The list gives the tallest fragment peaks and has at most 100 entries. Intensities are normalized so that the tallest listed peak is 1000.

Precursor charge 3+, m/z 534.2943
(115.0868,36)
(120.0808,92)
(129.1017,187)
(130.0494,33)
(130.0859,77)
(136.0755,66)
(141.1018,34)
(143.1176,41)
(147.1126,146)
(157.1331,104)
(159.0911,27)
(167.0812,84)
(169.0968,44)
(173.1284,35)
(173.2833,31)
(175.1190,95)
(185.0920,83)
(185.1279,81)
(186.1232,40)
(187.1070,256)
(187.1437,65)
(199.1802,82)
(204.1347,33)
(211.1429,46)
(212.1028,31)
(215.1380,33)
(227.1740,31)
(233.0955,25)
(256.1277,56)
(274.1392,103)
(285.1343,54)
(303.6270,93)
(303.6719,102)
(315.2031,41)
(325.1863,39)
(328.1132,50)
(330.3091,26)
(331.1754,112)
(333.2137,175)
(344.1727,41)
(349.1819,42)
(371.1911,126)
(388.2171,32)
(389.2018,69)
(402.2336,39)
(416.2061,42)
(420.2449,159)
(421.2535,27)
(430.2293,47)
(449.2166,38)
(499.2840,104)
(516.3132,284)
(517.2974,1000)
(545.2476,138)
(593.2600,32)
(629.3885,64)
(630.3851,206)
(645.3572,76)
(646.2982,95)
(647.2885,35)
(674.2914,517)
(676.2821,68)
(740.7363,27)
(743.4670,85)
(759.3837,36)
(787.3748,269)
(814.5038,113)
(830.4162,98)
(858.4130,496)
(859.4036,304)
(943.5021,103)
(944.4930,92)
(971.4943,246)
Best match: RVC[+57.0215]EEIAIIPSK[+58.0055]K - favoured
Neutral mass: 1599.861 Da
Assigned peaks: 120.0808 (b2-NH3^2) | 129.1017 (y1-H2O) | 130.0859 (y1-NH3) | 147.1126 (y1) | 157.1331 (int IA-CO) | 167.0812 (int PS-H2O) | 185.0920 (int PS) | 185.1279 (int IA) | 199.1802 (int II-CO) | 211.1429 (int IP) | 227.1740 (int II) | 256.1277 (int SK[+58.0055]-H2O) | 274.1392 (int SK[+58.0055]) | 315.2031 (y2-H2O) | 333.2137 (y2) | 371.1911 (int PSK[+58.0055]) | 388.2171 (a3) | 402.2336 (y3-H2O) | 416.2061 (b3) | 420.2449 (y3) | 499.2840 (y4-H2O) | 517.2974 (y4) | 545.2476 (b4) | 630.3851 (y5) | 646.2982 (a5) | 674.2914 (b5) | 743.4670 (y6) | 759.3837 (a6) | 787.3748 (b6) | 814.5038 (y7) | 830.4162 (a7) | 858.4130 (b7) | 943.5021 (a8) | 971.4943 (b8)

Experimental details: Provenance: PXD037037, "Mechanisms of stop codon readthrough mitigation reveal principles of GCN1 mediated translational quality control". Organisms in this study: Caenorhabditis elegans and Homo sapiens. The protease used was trypsin. Acquisition: HCD on Q Exactive HF.